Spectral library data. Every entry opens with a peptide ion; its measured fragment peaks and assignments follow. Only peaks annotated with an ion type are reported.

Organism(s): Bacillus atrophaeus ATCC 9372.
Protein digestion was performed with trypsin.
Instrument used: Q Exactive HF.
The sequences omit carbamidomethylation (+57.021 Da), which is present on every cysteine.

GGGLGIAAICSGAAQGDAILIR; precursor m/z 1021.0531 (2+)
175.119: 16 y1
314.180: 15 a5
342.175: 18 b5
401.285: 21 y3
427.265: 31 a6
437.247: 9 b6-H2O
455.259: 11 b6
498.301: 16 a7
508.286: 13 b7-H2O
526.292: 12 b7
569.339: 12 a8
579.323: 23 b8-H2O
585.407: 33 y5
597.334: 22 b8
692.408: 9 b9-H2O
757.460: 17 y7
885.512: 15 y8
956.548: 27 y9
1027.586: 12 y10
1084.607: 34 y11
1171.641: 39 y12
1314.648: 9 y13-NH3
1331.670: 100 y13
1444.756: 55 y14
1515.791: 54 y15
1586.828: 57 y16
Match probability: 0.90

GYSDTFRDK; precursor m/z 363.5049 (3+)
84.081: 19 K-NH3 immonium
120.081: 17 F immonium
129.102: 9 y1-H2O
130.086: 7 y1-NH3
136.075: 100 Y immonium
147.112: 8 y1
175.071: 12 int(SD-CO)
193.097: 75 a2
203.066: 15 int(SD)
221.090: 3 b2
324.675: 4 y5-H2O++
333.681: 22 y5++
382.188: 3 y6-H2O++
391.195: 8 y6++
418.239: 5 y3
425.704: 6 y7-H2O++
434.711: 18 y7++
520.251: 5 int(DTFR)
565.308: 14 y4
648.346: 3 y5-H2O
666.357: 23 y5
781.385: 7 y6
Match probability: 0.99

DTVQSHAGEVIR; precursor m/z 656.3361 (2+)
101.071: 14 Q immonium
102.055: 10 E immonium
175.119: 35 y1
189.087: 9 a2
199.070: 16 b2-H2O
217.081: 31 b2
228.134: 18 int(VQ)
298.139: 46 b3-H2O
316.150: 9 b3
387.272: 16 y3
391.217: 15 y7++
434.734: 8 y8++
489.757: 16 y9-H2O++
490.253: 31 y9-NH3++
498.763: 14 y9++
548.300: 20 y10++
573.336: 41 y5
598.820: 9 y11++
644.372: 52 y6
647.333: 13 precursor-H2O++
647.826: 24 precursor-NH3++
781.428: 53 y7
868.462: 100 y8
979.497: 11 y9-NH3
996.523: 48 y9
Match probability: 0.99